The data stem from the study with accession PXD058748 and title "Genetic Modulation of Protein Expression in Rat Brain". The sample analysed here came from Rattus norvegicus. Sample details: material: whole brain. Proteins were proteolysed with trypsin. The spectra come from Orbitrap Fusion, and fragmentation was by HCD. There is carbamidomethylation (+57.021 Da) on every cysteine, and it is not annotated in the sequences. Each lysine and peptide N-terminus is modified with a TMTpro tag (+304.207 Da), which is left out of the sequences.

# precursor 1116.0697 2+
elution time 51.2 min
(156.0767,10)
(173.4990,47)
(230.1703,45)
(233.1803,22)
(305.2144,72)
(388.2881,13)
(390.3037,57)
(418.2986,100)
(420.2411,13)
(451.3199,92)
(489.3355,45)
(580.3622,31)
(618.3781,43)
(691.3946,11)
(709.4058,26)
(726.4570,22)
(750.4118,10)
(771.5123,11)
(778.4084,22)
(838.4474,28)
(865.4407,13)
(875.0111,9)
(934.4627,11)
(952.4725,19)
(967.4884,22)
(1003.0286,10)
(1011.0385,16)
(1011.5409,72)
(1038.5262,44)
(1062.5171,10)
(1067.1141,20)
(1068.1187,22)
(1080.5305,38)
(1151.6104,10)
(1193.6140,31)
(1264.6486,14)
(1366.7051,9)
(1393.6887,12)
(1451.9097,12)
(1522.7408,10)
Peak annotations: 451.3199 is y1 | 580.3622 is y2 | 709.4058 is y3 | 838.4474 is y4 | 967.4884 is y5 | 1038.5262 is y6 | 1151.6104 is y7 | 1366.7051 is y9 | 418.2986 is b1 | 489.3355 is b2 | 618.3781 is b3 | 778.4084 is b4 | 865.4407 is b5 | 952.4725 is b6 | 1080.5305 is b7 | 1193.6140 is b8 | 1264.6486 is b9 | 1393.6887 is b10 | 1522.7408 is b11 | 691.3946 is y3-H2O | 934.4627 is b6-H2O | 1062.5171 is b7-H2O | 390.3037 is a1 | 750.4118 is a4 | 305.2144 is cleaved tag
Peptide: IAECSSQLAEEEEK, 99%
Molecular formula: C81[13C]14H157N19[15N]4O35S
Theoretical neutral mass: 2230.1284 Da
Share of listed intensity explained: 69%
Species: Rattus norvegicus
Residues whose order the peaks leave open: none